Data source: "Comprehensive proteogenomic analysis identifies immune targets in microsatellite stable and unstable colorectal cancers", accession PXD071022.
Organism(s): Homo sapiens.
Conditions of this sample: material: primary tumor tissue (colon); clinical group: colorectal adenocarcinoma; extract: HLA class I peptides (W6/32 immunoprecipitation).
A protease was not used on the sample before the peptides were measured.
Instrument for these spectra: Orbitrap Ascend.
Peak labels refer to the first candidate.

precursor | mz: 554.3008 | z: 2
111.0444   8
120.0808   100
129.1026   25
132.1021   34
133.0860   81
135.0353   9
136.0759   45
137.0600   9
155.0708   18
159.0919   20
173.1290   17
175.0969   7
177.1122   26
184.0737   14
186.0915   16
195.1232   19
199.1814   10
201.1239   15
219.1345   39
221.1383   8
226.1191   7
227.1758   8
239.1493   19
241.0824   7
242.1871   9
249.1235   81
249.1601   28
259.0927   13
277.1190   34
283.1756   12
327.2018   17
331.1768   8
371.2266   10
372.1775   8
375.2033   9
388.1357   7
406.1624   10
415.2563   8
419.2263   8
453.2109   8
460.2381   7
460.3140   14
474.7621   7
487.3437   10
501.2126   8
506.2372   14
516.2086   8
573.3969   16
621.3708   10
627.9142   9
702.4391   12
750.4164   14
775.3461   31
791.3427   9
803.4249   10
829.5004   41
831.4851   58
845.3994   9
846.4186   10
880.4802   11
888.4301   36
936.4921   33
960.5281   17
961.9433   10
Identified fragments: imm(F) at 120.0808 | y1+ at 132.1021 | y2-H2O+ at 227.1758 | a2+ at 249.1235 | b2+ at 277.1190 | ELK internal at 371.2266 | EEL internal at 372.1775 | EEE internal at 388.1357 | b3+ at 406.1624 | y4+ at 460.3140 | y5+ at 573.3969 | y6+ at 702.4391 | y7+ at 831.4851 | b7-H2O+ at 845.3994 | y8+ at 960.5281
Ranked matches:
1) FEEELKSLL (0.99)
Modifications: none | Formula: C51H82N10O17 | Calculated monoisotopic mass: 1106.5859 Da | Precursor error: +1.0 ppm | Backbone bonds with an ion: 6 of 8 | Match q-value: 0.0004 | From protein: Probable ATP-dependent RNA helicase DDX56 (DDX56, Q9NY93) | Location: 176-184 | Taxon: Homo sapiens | Observed mass: 1106.587 Da | Residues whose order the peaks leave open: K6-L8